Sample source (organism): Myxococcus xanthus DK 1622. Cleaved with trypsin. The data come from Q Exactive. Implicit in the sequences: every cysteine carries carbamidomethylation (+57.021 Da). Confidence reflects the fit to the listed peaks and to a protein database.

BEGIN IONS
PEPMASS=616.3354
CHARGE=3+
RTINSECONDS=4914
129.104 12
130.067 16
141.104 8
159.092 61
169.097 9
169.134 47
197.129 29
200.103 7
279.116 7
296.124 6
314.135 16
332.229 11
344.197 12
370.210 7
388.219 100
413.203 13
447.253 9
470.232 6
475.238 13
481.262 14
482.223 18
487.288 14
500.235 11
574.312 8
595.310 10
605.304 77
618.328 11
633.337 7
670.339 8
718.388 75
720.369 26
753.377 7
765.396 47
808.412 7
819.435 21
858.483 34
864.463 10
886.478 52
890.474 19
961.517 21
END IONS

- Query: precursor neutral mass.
  Neutral mass: 1845.984 Da; formula: (m/z − 1.00728) × 3.

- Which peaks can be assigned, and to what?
  * 169.097 = int(PA)
* 169.134 = int(PV-CO)
* 197.129 = int(PV)
* 279.116 = int(FM)
* 344.197 = int(PVF)
* 370.210 = y4-H2O
* 388.219 = y4
* 475.238 = int(PVFM)
* 481.262 = y9 2+
* 487.288 = y5
* 605.304 = b5
* 618.328 = y6
* 718.388 = b6
* 765.396 = y7
* 858.483 = a8
* 864.463 = y8
* 886.478 = b8
* 961.517 = y9

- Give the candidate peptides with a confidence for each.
  - RYLGDLPAPVFMVPGSK (prob. 99%)

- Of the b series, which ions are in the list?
  b5, b6 and b8.

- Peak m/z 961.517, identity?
  The ion observed at m/z 961.517 is y9. It represents the last 9 residues (PVFMVPGSK), charge 1+.

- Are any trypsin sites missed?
  Missed cleavage count: 1; located after R1.